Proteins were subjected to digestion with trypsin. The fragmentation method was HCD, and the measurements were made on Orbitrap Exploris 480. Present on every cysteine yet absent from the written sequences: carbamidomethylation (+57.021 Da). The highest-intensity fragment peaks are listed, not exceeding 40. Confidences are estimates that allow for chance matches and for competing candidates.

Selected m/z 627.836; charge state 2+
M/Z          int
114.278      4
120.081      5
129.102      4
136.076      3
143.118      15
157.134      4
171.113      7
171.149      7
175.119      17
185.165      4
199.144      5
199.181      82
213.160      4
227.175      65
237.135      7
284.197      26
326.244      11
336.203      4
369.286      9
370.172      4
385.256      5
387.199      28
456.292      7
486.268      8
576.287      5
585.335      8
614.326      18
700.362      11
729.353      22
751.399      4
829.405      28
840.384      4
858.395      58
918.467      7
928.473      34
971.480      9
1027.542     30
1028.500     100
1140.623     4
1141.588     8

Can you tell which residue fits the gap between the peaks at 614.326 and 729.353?
A residue mass of 115.027, that of aspartate (D), matches the observed gap of 115.027.

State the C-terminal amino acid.
R (arginine).

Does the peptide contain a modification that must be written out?
Negative.

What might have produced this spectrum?
LLGIEDQVPDR, 99%

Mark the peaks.
  175.119 y1
  387.199 y3
  486.268 y4
  614.326 y5
  729.353 y6
  858.395 y7
  971.480 y8
  1028.500 y9
  1141.588 y10
  227.175 b2
  284.197 b3
  370.172 y3-NH3
  840.384 y7-H2O
  751.399 b7-H2O
  199.181 a2
  143.118 internal-LG-CO
  171.113 internal-LG
Probable co-eluting peptide: ILVVEDEAPIR (2+, m/z 627.36): b3 326.244, y3 385.256, y4 456.292, y5 585.335, y6 700.362, y7 829.405, y8 928.473, y9 1027.542, y10 1140.623